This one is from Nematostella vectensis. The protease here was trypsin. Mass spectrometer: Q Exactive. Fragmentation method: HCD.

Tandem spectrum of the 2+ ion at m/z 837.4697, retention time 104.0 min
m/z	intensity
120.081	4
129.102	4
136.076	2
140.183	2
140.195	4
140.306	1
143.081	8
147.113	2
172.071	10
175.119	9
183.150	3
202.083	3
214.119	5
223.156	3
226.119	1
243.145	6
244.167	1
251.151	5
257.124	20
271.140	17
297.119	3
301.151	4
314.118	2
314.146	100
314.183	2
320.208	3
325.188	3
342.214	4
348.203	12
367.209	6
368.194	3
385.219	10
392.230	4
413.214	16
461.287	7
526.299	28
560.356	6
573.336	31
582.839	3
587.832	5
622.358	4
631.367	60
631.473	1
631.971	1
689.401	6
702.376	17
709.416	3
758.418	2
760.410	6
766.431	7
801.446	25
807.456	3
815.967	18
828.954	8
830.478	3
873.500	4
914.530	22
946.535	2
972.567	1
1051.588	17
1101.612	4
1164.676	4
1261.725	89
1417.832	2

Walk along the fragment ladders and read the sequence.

The precursor at m/z 837.4697, charge 2+, has a neutral mass of 1672.925 Da.

y ions, from the C-terminus, starting at water plus a proton (19.018):
y1 175.119: +156.101 = R
y? 573.336: +398.217 = a gap, not read here
y? 702.376: +129.040 = E
y? 801.446: +99.070 = V
y? 914.530: +113.084 = L/I
y? 1051.588: +137.058 = H
y? 1164.676: +113.088 = L/I
y? 1261.725: +97.049 = P
How far from the last y ion to MH+? 412.21 = a gap, not read here

b series, read from the N-terminus, beginning at a proton (1.007):
b? 143.081: +142.074 = tentatively A + A
b? 257.124: +114.043 = N
b? 314.146: +57.022 = G
b? 413.214: +99.068 = V
b? 760.410: +347.196 = a gap, not read here
b? 873.500: +113.090 = L/I
b? 972.567: +99.067 = V
b? 1101.612: +129.045 = E

What the steps support is <gap 142.074>NGVPLHLVE<gap 398.217>R; they leave the rest open. Any L could be I.

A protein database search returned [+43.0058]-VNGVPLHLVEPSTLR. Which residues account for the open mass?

- [+43.0058]-V: calculated 142.074, observed 142.074
- PSTL: calculated 398.217, observed 398.217
Its calculated mass is 1672.926 Da, and the precursor gives 1672.925.

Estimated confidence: 85%
Identified fragments: b1 143.081, int(NG) 172.071, y1 175.119, int(LH-CO) 223.156, int(LH) 251.151, b2 257.124, int(NGV) 271.140, b3-NH3 297.119, b3 314.146, int(PLH) 348.203, int(NGVP) 368.194, a4 385.219, b4 413.214, int(PLHL) 461.287, y9++ 526.299, int(PLHLV) 560.356, y5 573.336, y10++ 582.839, y11-H2O++ 622.358, y11++ 631.367, int(PLHLVE) 689.401, y6 702.376, y13++ 709.416, b7 760.410, y14++ 766.431, y7 801.446, parent-NH3++ 828.954, b8 873.500, y8 914.530, b9 972.567, y9 1051.588, b10 1101.612, y10 1164.676, y11 1261.725